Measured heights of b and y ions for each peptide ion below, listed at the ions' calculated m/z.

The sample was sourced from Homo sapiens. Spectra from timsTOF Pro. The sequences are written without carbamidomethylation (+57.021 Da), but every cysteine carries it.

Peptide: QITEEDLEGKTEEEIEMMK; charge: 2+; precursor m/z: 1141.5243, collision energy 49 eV
peak 242.150 I=55 [b2]
peak 409.194 I=60 [y3]
peak 472.240 I=14 [b4]
peak 538.236 I=100 [y4]
peak 601.283 I=67 [b5]
peak 651.320 I=48 [y5]
peak 716.310 I=100 [b6]
peak 780.363 I=14 [y6]
peak 829.394 I=51 [b7]
peak 958.436 I=22 [b8]
peak 1038.448 I=48 [y8]
peak 1143.553 I=65 [b10]
peak 1267.591 I=11 [y10]

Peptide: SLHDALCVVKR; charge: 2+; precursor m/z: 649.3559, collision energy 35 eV
peak 201.123 I=43 [b2]
peak 303.214 I=34 [y2]
peak 338.182 I=71 [b3]
peak 402.282 I=44 [y3]
peak 453.209 I=61 [b4]
peak 501.351 I=6 [y4]
peak 524.246 I=53 [b5]
peak 637.330 I=30 [b6]
peak 661.381 I=84 [y5]
peak 774.465 I=80 [y6]
peak 797.361 I=12 [b7]
peak 845.503 I=74 [y7]
peak 896.429 I=14 [b8]
peak 960.530 I=100 [y8]
peak 995.498 I=30 [b9]
peak 1097.588 I=21 [y9]

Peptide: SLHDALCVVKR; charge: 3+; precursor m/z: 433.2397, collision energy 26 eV
peak 303.214 I=37 [y2]
peak 331.194 I=20 [y5(2+)]
peak 338.182 I=28 [b3]
peak 399.184 I=37 [b7(2+)]
peak 402.282 I=100 [y3]
peak 423.255 I=48 [y7(2+)]
peak 453.209 I=37 [b4]
peak 480.768 I=43 [y8(2+)]
peak 501.351 I=40 [y4]
peak 524.246 I=91 [b5]
peak 549.298 I=24 [y9(2+)]
peak 562.300 I=23 [b10(2+)]
peak 637.330 I=23 [b6]
peak 661.381 I=50 [y5]
peak 774.465 I=15 [y6]
peak 797.361 I=28 [b7]
peak 845.503 I=13 [y7]
peak 960.530 I=63 [y8]

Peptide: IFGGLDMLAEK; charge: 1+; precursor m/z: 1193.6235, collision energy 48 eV
peak 375.203 I=44 [b4]
peak 460.277 I=90 [y4]
peak 591.317 I=100 [y5]
peak 603.314 I=44 [b6]
peak 706.344 I=44 [y6]
peak 734.354 I=96 [b7]
peak 847.438 I=87 [b8]
peak 918.475 I=69 [b9]
peak 933.471 I=42 [y9]
peak 1047.518 I=90 [b10]

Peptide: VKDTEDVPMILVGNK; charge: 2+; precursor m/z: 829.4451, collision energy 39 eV
peak 228.171 I=79 [b2]
peak 318.177 I=74 [y3]
peak 343.198 I=100 [b3]
peak 417.246 I=55 [y4]
peak 444.245 I=65 [b4]
peak 530.330 I=68 [y5]
peak 573.288 I=53 [b5]
peak 643.414 I=79 [y6]
peak 688.315 I=67 [b6]
peak 774.454 I=62 [y7]
peak 787.383 I=95 [b7]
peak 871.507 I=87 [y8]
peak 884.436 I=31 [b8]
peak 970.575 I=25 [y9]
peak 1015.477 I=12 [b9]
peak 1085.602 I=12 [y10]
peak 1128.561 I=67 [b10]
peak 1214.645 I=46 [y11]
peak 1241.645 I=25 [b11]
peak 1315.693 I=79 [y12]
peak 1430.720 I=39 [y13]

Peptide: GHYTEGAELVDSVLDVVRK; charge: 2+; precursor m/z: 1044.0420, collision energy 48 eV
peak 195.088 I=38 [b2]
peak 303.214 I=42 [y2]
peak 358.151 I=34 [b3]
peak 402.282 I=44 [y3]
peak 459.199 I=51 [b4]
peak 501.351 I=45 [y4]
peak 588.241 I=36 [b5]
peak 616.378 I=27 [y5]
peak 645.263 I=51 [b6]
peak 716.300 I=100 [b7]
peak 729.462 I=25 [y6]
peak 828.530 I=23 [y7]
peak 845.342 I=30 [b8]
peak 915.562 I=33 [y8]
peak 958.427 I=54 [b9]
peak 1030.589 I=33 [y9]
peak 1057.495 I=12 [b10]
peak 1129.658 I=41 [y10]
peak 1172.522 I=6 [b11]
peak 1242.742 I=13 [y11]
peak 1259.554 I=14 [b12]
peak 1358.622 I=21 [b13]
peak 1371.784 I=14 [y12]
peak 1442.821 I=11 [y13]
peak 1499.843 I=5 [y14]

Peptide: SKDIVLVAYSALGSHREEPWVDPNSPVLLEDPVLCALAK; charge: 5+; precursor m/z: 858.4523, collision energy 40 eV
peak 216.134 I=44 [b2]
peak 331.161 I=27 [b3]
peak 402.271 I=20 [y4]
peak 436.257 I=82 [y8(2+)]
peak 444.245 I=76 [b4]
peak 493.771 I=100 [y9(2+)]
peak 495.287 I=48 [b9(2+)]
peak 543.314 I=42 [b5]
peak 562.302 I=47 [y5]
peak 630.864 I=9 [b12(2+)]
peak 656.398 I=20 [b6]
peak 671.376 I=45 [y12(2+)]
peak 675.386 I=79 [y6]
peak 755.466 I=45 [b7]
peak 774.454 I=25 [y7]
peak 826.503 I=32 [b8]
peak 871.507 I=54 [y8]
peak 918.500 I=70 [y17(2+)]
peak 978.513 I=28 [b18(2+)]
peak 986.534 I=38 [y9]
peak 989.567 I=61 [b9]
peak 1076.599 I=71 [b10]
peak 1115.577 I=25 [y10]
peak 1120.079 I=25 [b20(2+)]
peak 1227.127 I=30 [b22(2+)]
peak 1228.661 I=38 [y11]
peak 1275.653 I=9 [b23(2+)]
peak 1332.674 I=10 [b24(2+)]
peak 1341.745 I=11 [y12]
peak 1376.190 I=20 [b25(2+)]
peak 1474.251 I=38 [b27(2+)]